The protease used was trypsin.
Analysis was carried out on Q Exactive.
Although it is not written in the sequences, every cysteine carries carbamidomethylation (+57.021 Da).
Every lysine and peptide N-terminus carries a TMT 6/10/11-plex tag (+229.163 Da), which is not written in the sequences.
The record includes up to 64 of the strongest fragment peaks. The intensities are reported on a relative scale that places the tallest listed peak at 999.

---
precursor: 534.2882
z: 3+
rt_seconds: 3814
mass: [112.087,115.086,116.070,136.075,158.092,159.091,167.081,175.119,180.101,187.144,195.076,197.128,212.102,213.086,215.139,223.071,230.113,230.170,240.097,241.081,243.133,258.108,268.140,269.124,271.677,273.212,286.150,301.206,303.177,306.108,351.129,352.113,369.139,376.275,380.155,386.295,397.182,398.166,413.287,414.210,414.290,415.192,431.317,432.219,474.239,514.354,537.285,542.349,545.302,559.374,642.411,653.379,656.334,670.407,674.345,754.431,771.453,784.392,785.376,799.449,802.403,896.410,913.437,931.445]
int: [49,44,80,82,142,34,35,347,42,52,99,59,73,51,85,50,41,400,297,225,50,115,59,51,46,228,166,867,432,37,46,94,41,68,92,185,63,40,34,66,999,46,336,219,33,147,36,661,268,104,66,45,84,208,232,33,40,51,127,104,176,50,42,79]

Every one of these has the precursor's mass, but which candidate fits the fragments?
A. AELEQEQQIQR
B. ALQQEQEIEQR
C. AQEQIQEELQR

B fits best. Matched ions (b and y): 3 for A, 12 for B and 7 for C.

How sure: 99%
Peaks accounted for: 414.29 b2; 301.21 b1; 542.35 b3; 303.18 y2; 230.17 whole tag; 175.12 y1; 240.10 int. QE-H2O; 545.30 y4; 674.35 y5; 273.21 a1; 432.22 y3; 670.41 b4; 386.30 a2; 802.40 y6; 286.15 y2-NH3; 514.35 a3; 158.09 y1-NH3; 785.38 y6-NH3; 258.11 int. QE; 799.45 b5; 215.14 int. EI-CO; 656.33 y5-H2O; 931.45 y7; 642.41 a4; 414.21 y3-H2O; 784.39 y6-H2O; 243.13 int. EI; 112.09 imm R-NH3; 415.19 y3-NH3; 653.38 b4-NH3; 913.44 y7-H2O; 230.11 int. QE-CO; 771.45 a5